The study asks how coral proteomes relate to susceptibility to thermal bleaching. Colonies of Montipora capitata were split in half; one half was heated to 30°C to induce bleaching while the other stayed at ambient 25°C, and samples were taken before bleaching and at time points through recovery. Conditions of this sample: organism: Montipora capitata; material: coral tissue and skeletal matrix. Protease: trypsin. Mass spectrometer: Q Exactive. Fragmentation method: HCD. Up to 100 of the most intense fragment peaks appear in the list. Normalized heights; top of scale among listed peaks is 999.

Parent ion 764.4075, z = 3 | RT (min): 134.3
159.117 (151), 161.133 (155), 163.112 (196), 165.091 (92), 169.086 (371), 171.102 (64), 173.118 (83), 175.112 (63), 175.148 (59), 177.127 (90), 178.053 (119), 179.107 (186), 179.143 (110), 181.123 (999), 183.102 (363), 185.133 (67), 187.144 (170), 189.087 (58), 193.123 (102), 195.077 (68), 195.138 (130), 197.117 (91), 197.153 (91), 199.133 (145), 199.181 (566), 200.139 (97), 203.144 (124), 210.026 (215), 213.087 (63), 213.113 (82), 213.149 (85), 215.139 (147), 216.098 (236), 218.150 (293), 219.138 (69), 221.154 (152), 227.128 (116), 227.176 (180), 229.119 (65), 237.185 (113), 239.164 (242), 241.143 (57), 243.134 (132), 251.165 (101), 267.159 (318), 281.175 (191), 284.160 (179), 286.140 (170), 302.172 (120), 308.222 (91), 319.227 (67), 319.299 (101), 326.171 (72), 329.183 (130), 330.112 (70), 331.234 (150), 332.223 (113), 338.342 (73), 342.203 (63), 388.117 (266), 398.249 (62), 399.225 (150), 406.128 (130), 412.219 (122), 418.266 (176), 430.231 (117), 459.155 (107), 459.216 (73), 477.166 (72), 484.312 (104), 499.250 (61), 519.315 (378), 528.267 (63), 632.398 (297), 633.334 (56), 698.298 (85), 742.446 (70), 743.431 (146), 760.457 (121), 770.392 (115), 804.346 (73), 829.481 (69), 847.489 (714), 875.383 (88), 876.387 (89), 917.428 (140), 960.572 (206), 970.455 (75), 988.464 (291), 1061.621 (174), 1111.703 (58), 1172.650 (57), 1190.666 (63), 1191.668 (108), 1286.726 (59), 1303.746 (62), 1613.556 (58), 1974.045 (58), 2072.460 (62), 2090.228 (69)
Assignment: LLDGLEEM(ox)ALETLSQLTSIAK [high]
PTMs: oxidation on M8
Elemental formula: C99H171N23O36S
Calculated monoisotopic mass: 2290.1978 Da
Bonds covered: 16 of 20
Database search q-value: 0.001
Observed mass: 2290.201 Da
Order taken from the database: L5-E7, A20-K21
Fragment matches: 847.489 y8, 199.181 a2, 519.315 y5, 632.398 y6, 218.150 y2, 988.464 b9, 388.117 internal-EEM(ox)-18, 960.572 y9, 227.176 b2, 284.160 internal-TLS-18, 418.266 y4, 1061.621 y10, 286.140 internal-LDG, 399.225 b4, 331.234 y3, 743.431 y7-17, 917.428 b8, 406.128 internal-EEM(ox), 329.183 internal-LSQ, 760.457 y7, 302.172 internal-TLS, 430.231 internal-TLSQ, 770.392 b7, 200.139 y2-18, 970.455 b9-18, 477.166 internal-EEM(ox)A, 742.446 y7-18, 829.481 y8-18, 342.203 b3, 1190.666 y11, 1303.746 y12, 1286.726 y12-17, 1172.650 y11-18